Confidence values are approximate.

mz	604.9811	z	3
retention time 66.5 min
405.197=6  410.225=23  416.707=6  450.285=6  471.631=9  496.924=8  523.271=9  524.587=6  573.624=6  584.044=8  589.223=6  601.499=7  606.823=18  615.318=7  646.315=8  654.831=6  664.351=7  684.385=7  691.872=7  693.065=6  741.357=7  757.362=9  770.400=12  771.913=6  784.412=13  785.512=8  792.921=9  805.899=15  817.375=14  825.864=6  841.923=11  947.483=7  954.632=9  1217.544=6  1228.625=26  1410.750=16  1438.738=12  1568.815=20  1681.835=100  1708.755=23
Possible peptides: {"KKYPYWPHQPIENL": "high"}
Formula: C88H125N21O21
Mass error: -7.9 ppm
Cleavages seen: 5 of 13
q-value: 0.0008
Organism: Homo sapiens
Residues the ladder does not order: K1-W6, P7-Q9, P10-I11
Labelled peaks:
405.197=6 [unknown]  410.225=23 [unknown]  416.707=6 [unknown]  450.285=6 [unknown]  471.631=9 [unknown]  496.924=8 [unknown]  523.271=9 [unknown]  524.587=6 [unknown]  573.624=6 [unknown]  584.044=8 [unknown]  589.223=6 [unknown]  601.499=7 [unknown]  606.823=18 [unknown]  615.318=7 [unknown]  646.315=8 [unknown]  654.831=6 [b10-NH3²⁺]  664.351=7 [unknown]  684.385=7 [unknown]  691.872=7 [unknown]  693.065=6 [unknown]  741.357=7 [unknown]  757.362=9 [unknown]  770.400=12 [unknown]  771.913=6 [unknown]  784.412=13 [b12²⁺]  785.512=8 [unknown]  792.921=9 [unknown]  805.899=15 [unknown]  817.375=14 [unknown]  825.864=6 [unknown]  841.923=11 [unknown]  947.483=7 [y8]  954.632=9 [unknown]  1217.544=6 [unknown]  1228.625=26 [b9]  1410.750=16 [a11]  1438.738=12 [b11]  1568.815=20 [unknown]  1681.835=100 [b13]  1708.755=23 [unknown]

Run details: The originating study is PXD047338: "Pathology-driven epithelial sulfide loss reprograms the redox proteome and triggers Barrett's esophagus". The sample was taken from Homo sapiens. The sample: material: esophageal biopsy. Enzyme used for proteolysis: trypsin. The mass spectrometer used for acquisition was timsTOF Pro 2.